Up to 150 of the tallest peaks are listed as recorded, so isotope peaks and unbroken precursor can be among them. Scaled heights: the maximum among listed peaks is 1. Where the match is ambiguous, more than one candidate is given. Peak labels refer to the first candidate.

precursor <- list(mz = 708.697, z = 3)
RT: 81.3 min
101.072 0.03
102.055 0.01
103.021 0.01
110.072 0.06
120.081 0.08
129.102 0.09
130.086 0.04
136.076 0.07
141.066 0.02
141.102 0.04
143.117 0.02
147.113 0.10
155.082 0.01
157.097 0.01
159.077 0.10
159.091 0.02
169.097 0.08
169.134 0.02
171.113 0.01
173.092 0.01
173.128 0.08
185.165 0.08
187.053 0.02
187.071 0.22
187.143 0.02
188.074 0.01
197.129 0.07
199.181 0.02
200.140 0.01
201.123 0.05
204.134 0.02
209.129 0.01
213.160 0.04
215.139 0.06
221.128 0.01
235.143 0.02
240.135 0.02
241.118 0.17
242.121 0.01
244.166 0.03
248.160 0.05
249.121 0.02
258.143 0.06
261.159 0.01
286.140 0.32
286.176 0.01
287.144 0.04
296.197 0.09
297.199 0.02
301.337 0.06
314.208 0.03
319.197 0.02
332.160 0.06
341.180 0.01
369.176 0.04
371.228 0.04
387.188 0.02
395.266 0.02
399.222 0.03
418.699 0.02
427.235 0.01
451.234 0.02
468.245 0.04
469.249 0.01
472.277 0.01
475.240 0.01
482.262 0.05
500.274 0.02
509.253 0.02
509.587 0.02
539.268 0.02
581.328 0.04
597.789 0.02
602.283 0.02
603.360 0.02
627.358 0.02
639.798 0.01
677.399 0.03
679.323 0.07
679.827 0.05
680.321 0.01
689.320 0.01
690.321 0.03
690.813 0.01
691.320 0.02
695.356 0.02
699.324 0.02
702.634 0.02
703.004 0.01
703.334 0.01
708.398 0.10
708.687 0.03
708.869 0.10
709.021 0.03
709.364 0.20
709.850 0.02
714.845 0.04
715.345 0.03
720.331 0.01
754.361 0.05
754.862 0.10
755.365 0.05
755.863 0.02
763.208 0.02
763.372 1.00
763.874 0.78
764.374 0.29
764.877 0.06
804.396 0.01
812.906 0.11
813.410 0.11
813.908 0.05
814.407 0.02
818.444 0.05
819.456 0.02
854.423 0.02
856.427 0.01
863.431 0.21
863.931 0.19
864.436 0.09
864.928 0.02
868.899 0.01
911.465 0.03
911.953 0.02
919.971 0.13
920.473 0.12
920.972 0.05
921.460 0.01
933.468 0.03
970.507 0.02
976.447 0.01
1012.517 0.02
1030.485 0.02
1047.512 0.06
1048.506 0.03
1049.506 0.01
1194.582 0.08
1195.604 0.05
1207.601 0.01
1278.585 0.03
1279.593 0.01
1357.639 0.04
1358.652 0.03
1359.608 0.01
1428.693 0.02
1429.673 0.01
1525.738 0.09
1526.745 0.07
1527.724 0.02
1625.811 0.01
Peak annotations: 147.113 = y1, 248.160 = y2, 319.197 = y3, 603.360 = y5, 818.444 = y7, 933.468 = y8, 1047.512 = y9, 1194.582 = y10, 597.789 = y10++, 1357.639 = y11, 679.323 = y11++, 1428.693 = y12, 714.845 = y12++, 1525.738 = y13, 763.372 = y13++, 812.906 = y14++, 863.431 = y15++, 919.971 = y16++, 187.071 = b2, 286.140 = b3, 399.222 = b4, 500.274 = b5, 129.102 = y1-H2O, 130.086 = y1-NH3, 1030.485 = y9-NH3, 754.361 = y13-H2O++, 754.862 = y13-NH3++, 804.396 = y14-NH3++, 854.423 = y15-H2O++, 911.465 = y16-NH3++, 482.262 = b5-H2O, 581.328 = b6-H2O, 159.077 = a2, 258.143 = a3, 371.228 = a4, 472.277 = a5, 141.102 = internal PA-CO, 143.117 = internal AV-CO, 155.082 = internal AT-H2O, 169.097 = internal PA, 169.134 = internal VP-CO, 171.113 = internal AV, 173.092 = internal AT, 173.128 = internal TV-CO, 185.165 = internal VI-CO, 187.143 = internal IT-CO, 197.129 = internal VP, 201.123 = internal TV, 213.160 = internal VI, 215.139 = internal IT, 296.197 = internal VIT-H2O, 314.208 = internal VIT, 332.160 = internal PAY, 101.072 = immonium Q, 120.081 = immonium F, 136.076 = immonium Y, 188.074 = b2 iso1, 287.144 = b3 iso1, 297.199 = internal VIT-H2O iso1, 679.827 = y11++ iso1, 715.345 = y12++ iso1, 755.365 = y13-NH3++ iso1, 755.863 = y13-NH3++ iso2, 763.874 = y13++ iso1, 764.374 = y13++ iso2, 764.877 = y13++ iso3, 813.410 = y14++ iso1, 813.908 = y14++ iso2, 814.407 = y14++ iso3, 863.931 = y15++ iso1, 864.436 = y15++ iso2, 920.473 = y16++ iso1, 920.972 = y16++ iso2, 1048.506 = y9 iso1, 1049.506 = y9 iso2, 1358.652 = y11 iso1, 1526.745 = y13 iso1
Candidate sequences:
1) N(+0.98)AVITVPAYFNDSQRQATK (confidence 0.98)
Mods: deamidation on N1; Chemical formula: C93H146N26O31; Calculated monoisotopic mass: 2123.0647 Da; Matched intensity: 77%; Bond coverage: 15 of 18; Residues the ladder does not order: N1-A2, S13-Q14, R15-Q16

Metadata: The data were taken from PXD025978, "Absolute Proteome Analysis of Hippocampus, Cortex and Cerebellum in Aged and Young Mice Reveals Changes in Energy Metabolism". The specimen is from Mus musculus. Protease used: trypsin. The measurements used Q Exactive HF as the mass spectrometer and HCD for fragmentation.